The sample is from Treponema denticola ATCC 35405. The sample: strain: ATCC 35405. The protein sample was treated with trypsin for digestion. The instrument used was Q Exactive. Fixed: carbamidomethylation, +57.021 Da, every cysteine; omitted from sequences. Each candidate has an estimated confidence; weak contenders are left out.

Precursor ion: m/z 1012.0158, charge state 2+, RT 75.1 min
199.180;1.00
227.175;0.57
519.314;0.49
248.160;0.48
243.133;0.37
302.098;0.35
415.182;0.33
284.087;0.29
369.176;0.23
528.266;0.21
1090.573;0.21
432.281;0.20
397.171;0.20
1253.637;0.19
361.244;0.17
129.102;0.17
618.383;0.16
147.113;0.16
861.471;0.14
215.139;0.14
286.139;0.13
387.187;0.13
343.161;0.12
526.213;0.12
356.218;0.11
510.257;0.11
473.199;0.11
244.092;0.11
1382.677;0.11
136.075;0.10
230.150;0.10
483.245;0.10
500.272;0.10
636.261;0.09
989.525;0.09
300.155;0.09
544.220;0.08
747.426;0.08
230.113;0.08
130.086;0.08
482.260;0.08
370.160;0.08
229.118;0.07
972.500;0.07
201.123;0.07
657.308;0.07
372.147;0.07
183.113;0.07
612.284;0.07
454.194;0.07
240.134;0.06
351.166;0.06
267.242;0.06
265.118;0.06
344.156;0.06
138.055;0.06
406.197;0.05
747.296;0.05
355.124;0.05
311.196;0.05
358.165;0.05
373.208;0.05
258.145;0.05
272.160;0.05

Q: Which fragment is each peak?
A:
| m/z | ion |
|---|---|
| 147.113 | y1 +K |
| 248.160 | y2 +T |
| 361.244 | y3 +I |
| 432.281 | y4 +A |
| 519.314 | y5 +S |
| 618.383 | y6 +V |
| 747.426 | y7 +E |
| 861.471 | y8 +N |
| 989.525 | y9 +Q |
| 1090.573 | y10 +T |
| 1253.637 | y11 +Y |
| 1382.677 | y12 +E |
| 227.175 | b2 +LL |
| 356.218 | b3 +E |
| 528.266 | b5 +GD |
| 129.102 | y1-18 |
| 130.086 | y1-17 |
| 230.150 | y2-18 |
| 972.500 | y9-17 |
| 510.257 | b5-18 |
| 199.180 | a2 |
| 500.272 | a5 |
| 201.123 | int. DL-28 |
| 215.139 | int. IT |
| 229.118 | int. DL |
| 230.113 | int. TQ |
| 240.134 | int. VSA-18 |
| 243.133 | int. LE |
| 244.092 | int. NE |
| 258.145 | int. VSA |
| 265.118 | int. YT |
| 272.160 | int. SAI |
| 284.087 | int. EGD-18 |
| 286.139 | int. GDL |
| 300.155 | int. LEG |
| 302.098 | int. EGD |
| 343.161 | int. NEV |
| 344.156 | int. TQN |
| 373.208 | int. SAIT |
| 387.187 | int. EVSA |
| 406.197 | int. LEY |
| 415.182 | int. LEGD |
| 473.199 | int. TQNE |
| 136.075 | Y immonium |

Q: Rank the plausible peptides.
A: LLEGDLEYTQNEVSAITK
Confidence: 0.99

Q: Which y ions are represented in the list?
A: y1, y2, y3, y4, y5, y6, y7, y8, y9, y10, y11 and y12.

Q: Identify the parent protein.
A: Deoxyribose-phosphate aldolase (deoC, Q73QJ5), residues 97 to 114.

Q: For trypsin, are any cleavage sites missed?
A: Zero missed sites.